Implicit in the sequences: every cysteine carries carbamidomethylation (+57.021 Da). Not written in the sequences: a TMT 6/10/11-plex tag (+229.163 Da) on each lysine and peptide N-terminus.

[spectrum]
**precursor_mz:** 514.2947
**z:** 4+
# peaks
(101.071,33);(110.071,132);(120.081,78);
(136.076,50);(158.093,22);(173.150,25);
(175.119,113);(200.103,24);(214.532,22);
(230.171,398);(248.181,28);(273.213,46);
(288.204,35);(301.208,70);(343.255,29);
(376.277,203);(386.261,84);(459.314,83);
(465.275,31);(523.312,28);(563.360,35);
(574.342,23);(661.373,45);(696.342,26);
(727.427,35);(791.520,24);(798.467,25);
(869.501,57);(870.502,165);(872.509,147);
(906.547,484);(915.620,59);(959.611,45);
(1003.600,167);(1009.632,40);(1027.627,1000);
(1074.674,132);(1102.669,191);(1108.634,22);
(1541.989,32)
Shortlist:
1. KFGDPVVQSDM[Oxidation]K (99%)
Modified residues: oxidation on M11
Chemical formula: C83[13C]12H155N18[15N]3O26S
Monoisotopic mass: 2053.1486 Da
Precursor error: +0.5 ppm
Explained intensity: 44%
Bond coverage: 6 of 11
Observed mass: 2053.150 Da
Order not shown by the fragments: K1-G3, V7-D10
Interpreted peaks: Imm-Q = 101.071 | Imm-F = 120.081 | intact tag = 230.171 | y1+ = 376.277 | y2-CH4SO+ = 459.314 | y2+ = 523.312 | y3-CH4SO+ = 574.342 | y4-CH4SO+ = 661.373 | b3+ = 791.520 | b4+ = 906.547 | b5+ = 1003.600 | a6+ = 1074.674 | b6+ = 1102.669

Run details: The sample analysed here came from Homo sapiens. Recorded for this sample: strain: iPSC line with NKX2-1 GFP and SFTPC tdTomato reporters; material: iPSC-derived alveolar epithelial type 2 cells; genotype: doxycycline-inducible KRAS G12D in AAVS1; extract: whole proteome; tmt mix: doxycycline vs vehicle. Protease: trypsin. Note that the instrument was Q Exactive HF-X. Fragment peaks have been charge-reduced to 1+ wherever their charge could be determined.